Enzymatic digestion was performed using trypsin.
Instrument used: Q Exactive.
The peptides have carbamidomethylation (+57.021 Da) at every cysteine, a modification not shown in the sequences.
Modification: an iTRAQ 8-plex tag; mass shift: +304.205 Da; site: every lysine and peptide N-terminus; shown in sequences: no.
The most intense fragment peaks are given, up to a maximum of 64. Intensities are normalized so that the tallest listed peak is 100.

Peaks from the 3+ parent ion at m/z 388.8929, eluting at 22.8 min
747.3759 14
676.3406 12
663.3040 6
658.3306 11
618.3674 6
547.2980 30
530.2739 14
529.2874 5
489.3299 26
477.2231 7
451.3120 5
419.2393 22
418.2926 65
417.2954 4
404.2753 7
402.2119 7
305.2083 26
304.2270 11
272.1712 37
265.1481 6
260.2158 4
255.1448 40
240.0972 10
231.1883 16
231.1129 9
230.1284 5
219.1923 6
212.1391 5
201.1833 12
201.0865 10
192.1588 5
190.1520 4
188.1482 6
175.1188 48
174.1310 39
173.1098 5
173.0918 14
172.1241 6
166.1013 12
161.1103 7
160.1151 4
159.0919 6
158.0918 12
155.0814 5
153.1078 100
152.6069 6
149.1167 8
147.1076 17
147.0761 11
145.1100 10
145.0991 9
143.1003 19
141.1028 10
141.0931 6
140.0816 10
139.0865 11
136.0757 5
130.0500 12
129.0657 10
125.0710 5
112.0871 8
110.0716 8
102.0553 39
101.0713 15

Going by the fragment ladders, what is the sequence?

Precursor m/z = 388.8929, charge = 3+, neutral mass = 1163.657 Da.

y series, C-terminal end first, starting from the mass of water plus a proton (19.018):
y1 175.1188: +156.1010 = R
y2 272.1712: +97.0524 = P
y3 419.2393: +147.0681 = F
y4 547.2980: +128.0587 = Q
y5 676.3406: +129.0426 = E
y6 747.3759: +71.0353 = A
Difference between MH+ and the last y ion: 417.29 = L/I with the terminal +304.21

Starting from a proton (1.007), the b series reads from the N-terminus:
b1 418.2926: +417.2853 = L/I with the terminal +304.21
b2 489.3299: +71.0373 = A

The peptide assignment is LAEQFPR, for which the calculated mass is 1163.661 Da. Note that the steps do not separate L from I.

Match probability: 99%
Annotated peaks:
- 101.0713: Q immonium
- 102.0553: E immonium
- 112.0871: R-NH3 immonium
- 158.0918: y1-NH3
- 175.1188: y1
- 255.1448: y2-NH3
- 272.1712: y2
- 402.2119: y3-NH3
- 418.2926: b1
- 419.2393: y3
- 489.3299: b2
- 529.2874: y4-H2O
- 530.2739: y4-NH3
- 547.2980: y4
- 658.3306: y5-H2O
- 676.3406: y5
- 747.3759: y6